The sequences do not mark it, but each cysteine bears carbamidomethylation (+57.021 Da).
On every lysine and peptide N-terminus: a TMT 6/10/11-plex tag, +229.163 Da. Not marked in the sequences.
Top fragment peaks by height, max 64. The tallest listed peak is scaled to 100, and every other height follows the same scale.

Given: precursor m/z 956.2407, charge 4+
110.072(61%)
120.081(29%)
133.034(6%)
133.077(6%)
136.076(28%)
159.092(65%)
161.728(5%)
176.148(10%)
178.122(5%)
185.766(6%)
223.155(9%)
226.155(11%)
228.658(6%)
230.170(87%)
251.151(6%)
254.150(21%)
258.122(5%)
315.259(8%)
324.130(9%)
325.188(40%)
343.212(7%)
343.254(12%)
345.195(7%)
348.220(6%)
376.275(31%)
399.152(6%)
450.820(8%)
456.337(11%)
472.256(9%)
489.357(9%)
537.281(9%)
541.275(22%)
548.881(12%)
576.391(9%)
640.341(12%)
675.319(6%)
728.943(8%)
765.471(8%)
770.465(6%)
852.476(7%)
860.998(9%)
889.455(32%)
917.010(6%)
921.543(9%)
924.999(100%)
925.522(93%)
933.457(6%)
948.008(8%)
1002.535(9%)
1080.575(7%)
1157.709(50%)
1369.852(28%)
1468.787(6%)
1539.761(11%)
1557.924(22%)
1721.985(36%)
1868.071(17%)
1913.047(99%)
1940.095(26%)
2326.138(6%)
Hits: {"LISKPVASDSTYFAWCPDGEHILTATCAPR": "high, 90%"}
Mods: only the fixed ones; Molecular formula: C165[13C]8H267N41[15N]2O50S2; Theoretical neutral mass: 3820.9322 Da; Error: +0.4 ppm; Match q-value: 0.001; Taxon: Homo sapiens; Neutral mass: 3820.934 Da; Residues the ladder does not order: S3-K4, P5-V6, A7-D9, A14-H21, L23-T24, A25-C27, A28-R30
Fragment matches: 110.07 is imm H; 120.08 is imm F; 136.08 is imm Y; 159.09 is imm W; 230.17 is tag ion; 315.26 is a1; 324.13 is int(GEH); 343.21 is y3; 343.25 is b1; 399.15 is int(PDGE); 450.82 is b4(2+); 456.34 is b2; 548.88 is b6(2+); 675.32 is y6; 728.94 is b10(2+); 770.47 is b11-H2O(2+); 852.48 is b12-NH3(2+); 861.00 is b12(2+); 889.46 is y8; 925.52 is b13-H2O(2+); 1002.54 is y9; 1369.85 is b9; 1557.92 is b11; 1868.07 is b13

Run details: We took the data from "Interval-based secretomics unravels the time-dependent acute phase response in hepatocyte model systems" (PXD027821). This sample is of Homo sapiens origin. Conditions of this sample: material: secretome (cell culture supernatant). The protein sample was treated with trypsin for digestion. Spectra were acquired on Q Exactive.